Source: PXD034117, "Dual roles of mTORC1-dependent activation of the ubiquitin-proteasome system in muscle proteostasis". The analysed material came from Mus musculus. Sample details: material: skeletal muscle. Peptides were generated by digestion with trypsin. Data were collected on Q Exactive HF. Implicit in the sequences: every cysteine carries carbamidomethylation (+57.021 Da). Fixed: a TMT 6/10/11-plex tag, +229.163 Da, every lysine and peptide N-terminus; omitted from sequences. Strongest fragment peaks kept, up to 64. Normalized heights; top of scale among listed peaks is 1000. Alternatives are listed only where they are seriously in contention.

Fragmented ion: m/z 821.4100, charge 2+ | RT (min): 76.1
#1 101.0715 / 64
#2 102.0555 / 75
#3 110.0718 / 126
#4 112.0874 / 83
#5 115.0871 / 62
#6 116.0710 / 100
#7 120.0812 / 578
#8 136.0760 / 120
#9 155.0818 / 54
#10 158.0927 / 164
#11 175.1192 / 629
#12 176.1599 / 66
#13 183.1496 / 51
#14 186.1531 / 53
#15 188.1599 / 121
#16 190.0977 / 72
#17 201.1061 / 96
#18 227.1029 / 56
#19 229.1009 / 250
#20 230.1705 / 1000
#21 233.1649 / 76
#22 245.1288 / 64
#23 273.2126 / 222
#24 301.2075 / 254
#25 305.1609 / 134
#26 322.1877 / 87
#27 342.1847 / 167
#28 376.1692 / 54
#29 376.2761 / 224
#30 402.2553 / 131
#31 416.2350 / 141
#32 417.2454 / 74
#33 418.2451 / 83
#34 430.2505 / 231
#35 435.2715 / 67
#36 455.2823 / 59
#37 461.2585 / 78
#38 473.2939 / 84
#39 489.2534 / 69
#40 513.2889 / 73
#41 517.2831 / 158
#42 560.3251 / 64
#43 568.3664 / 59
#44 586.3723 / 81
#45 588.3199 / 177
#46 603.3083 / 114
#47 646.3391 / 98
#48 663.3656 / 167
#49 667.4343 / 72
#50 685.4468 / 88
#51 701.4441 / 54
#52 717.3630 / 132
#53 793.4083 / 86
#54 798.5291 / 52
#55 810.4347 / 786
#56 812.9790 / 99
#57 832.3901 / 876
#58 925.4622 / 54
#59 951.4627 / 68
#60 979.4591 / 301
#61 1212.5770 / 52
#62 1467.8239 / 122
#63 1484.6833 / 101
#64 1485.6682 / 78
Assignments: {"intact tag": 230.17, "b6": 832.39, "y6": 810.43, "y1": 175.12, "imm F": 120.08, "b7": 979.46, "b1": 301.21, "int. PM": 229.10, "b2": 430.25, "a1": 273.21, "b4": 588.32, "int. PML": 342.18, "y5": 663.37, "y1-NH3": 158.09, "b3": 517.28, "y2-NH3": 305.16, "b5": 717.36, "a2": 402.26, "y5-NH3": 646.34, "int. PM-CO": 201.11, "y2": 322.19, "y6-NH3": 793.41, "imm R-NH3": 112.09, "y3-NH3": 418.25, "imm E": 102.06, "int. FPML": 489.25, "a7": 951.46, "y3": 435.27, "int. FP": 245.13, "a4": 560.33, "y7": 925.46, "int. FPM": 376.17, "y10": 1212.58}
Best match: AESAEDFPMLFR
Certainty: 99%
Competing matches: none found
Mods: only the fixed ones; Chemical formula: C71[13C]4H113N16[15N]O22S; Monoisotopic mass: 1640.8071 Da; Share of listed intensity explained: 74%; Backbone bonds with an ion: 10 of 11; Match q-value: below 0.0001; Organism: Mus musculus; Residues whose order the peaks leave open: P8-M9